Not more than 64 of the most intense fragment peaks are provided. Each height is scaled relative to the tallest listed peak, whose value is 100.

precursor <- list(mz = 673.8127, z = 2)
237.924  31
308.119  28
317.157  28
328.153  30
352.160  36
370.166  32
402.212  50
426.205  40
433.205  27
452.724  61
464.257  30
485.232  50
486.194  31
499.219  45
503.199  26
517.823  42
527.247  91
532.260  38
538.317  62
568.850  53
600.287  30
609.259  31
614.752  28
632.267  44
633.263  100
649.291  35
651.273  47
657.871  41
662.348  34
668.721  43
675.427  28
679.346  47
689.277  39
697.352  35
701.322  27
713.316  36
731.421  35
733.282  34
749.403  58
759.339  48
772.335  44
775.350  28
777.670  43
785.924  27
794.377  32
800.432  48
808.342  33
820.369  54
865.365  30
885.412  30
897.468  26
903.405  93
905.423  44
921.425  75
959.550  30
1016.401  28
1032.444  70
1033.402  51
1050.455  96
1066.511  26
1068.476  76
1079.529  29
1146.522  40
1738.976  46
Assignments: b(4)-H2O 370.166, y(3) 426.205, internal-DFGL 433.205, b(5) 503.199, y(4) 527.247, b(6)-H2O 632.267, b(6)-NH3 633.263, y(6)-H2O 679.346, b(7)-H2O 689.277, y(6) 697.352, b(8) 820.369, b(9)-H2O 903.405, b(9) 921.425, b(10)-H2O 1050.455, b(10) 1068.476
Candidate sequences:
1. ANTTDFGLTM(+15.99)LF (confidence 90%)
Precursor mass error: -8.6 ppm
Intensity explained: 32%
Bonds covered: 5 of 11
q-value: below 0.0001
Protein: Interleukin-36 alpha (IL36A, Q9UHA7)
Position in protein: 147-158
Precursor neutral mass: 1345.611 Da
Stretches of unproven order: A1-D5, G7-L8, L11-F12

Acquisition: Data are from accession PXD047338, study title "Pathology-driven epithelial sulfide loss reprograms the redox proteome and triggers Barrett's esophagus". Sample species: Homo sapiens. The digestion used trypsin. Note that the instrument was timsTOF Pro 2.